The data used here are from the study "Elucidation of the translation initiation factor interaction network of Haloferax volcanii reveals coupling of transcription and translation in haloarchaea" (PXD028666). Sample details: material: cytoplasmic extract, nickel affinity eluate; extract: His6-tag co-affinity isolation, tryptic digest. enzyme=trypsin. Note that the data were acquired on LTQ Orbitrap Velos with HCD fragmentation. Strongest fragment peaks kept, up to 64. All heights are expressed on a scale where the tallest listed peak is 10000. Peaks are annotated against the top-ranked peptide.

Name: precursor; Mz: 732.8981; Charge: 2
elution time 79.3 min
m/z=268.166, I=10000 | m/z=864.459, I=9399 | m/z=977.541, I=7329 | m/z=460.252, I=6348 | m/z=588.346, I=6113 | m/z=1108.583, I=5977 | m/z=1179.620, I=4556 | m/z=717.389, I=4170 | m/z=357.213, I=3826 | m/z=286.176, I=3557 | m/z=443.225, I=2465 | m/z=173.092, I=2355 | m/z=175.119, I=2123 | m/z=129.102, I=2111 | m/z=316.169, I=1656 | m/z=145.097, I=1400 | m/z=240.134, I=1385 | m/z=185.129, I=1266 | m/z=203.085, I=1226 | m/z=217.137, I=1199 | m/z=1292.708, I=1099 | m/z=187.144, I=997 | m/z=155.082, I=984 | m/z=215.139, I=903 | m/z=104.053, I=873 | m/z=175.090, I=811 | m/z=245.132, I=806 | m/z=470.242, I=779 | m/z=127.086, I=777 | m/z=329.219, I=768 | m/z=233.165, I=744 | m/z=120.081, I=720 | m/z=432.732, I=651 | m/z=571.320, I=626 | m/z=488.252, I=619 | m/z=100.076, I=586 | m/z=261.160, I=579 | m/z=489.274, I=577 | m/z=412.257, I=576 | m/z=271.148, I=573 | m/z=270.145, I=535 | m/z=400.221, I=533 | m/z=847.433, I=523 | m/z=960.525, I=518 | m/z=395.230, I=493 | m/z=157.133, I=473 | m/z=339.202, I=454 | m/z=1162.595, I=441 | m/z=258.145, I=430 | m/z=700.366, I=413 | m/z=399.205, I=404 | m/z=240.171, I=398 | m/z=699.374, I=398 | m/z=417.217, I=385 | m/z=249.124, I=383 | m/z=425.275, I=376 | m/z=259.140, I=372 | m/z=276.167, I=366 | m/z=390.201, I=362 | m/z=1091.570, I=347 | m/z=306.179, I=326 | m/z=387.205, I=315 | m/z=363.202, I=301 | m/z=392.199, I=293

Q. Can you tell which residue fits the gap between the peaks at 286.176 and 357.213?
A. The gap is 71.037, which matches alanine (A), residue mass 71.037.

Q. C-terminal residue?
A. Arginine, i.e. R.

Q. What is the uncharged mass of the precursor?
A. 1463.782 Da, obtained as 2 × (m/z − 1.00728).

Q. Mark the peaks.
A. y1 +R 175.119; y2 +T 276.167; y3 +S 363.202; y4 +P 460.252; y5 +K 588.346; y6 +E 717.389; y7 +F 864.459; y7^2+ 432.732; y8 +L 977.541; y8^2+ 489.274; y9 +M 1108.583; y10 +A 1179.620; y11 +L 1292.708; b2 +AT 173.092; b3 +L 286.176; b4 +A 357.213; b5 +M 488.252; y2-NH3 259.140; y4-NH3 443.225; y5-NH3 571.320; y6-H2O 699.374; y6-NH3 700.366; y7-NH3 847.433; y10-NH3 1162.595; b2-H2O 155.082; b3-H2O 268.166; b4-H2O 339.202; b5-H2O 470.242; a2 145.097; a4 329.219; int(LA-CO) 157.133; int(AM-CO) 175.090; int(LA) 185.129; int(TL-CO) 187.144; int(AM) 203.085; int(TL) 215.139; int(ML-CO) 217.137; int(LF-CO) 233.165; int(EK-H2O) 240.134; int(ML) 245.132; int(EK) 258.145; int(LF) 261.160; int(LAM) 316.169; int(LFE) 390.201; int(MLF) 392.199; int(TLAM) 417.217; immonium M 104.053; immonium F 120.081

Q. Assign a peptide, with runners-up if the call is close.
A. ATLAMLFEKPSTR (prob. 99%)

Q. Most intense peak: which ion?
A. The signal at m/z 268.166 is annotated b3-H2O: the first 3 residues (ATL), charge 1+ after loss of water.

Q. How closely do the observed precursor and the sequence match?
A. The calculated m/z equals 732.8976; accordingly, the error equals +0.7 ppm.

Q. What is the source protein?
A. Ornithine carbamoyltransferase (argF, A0A8T5C211), residues 40 to 52.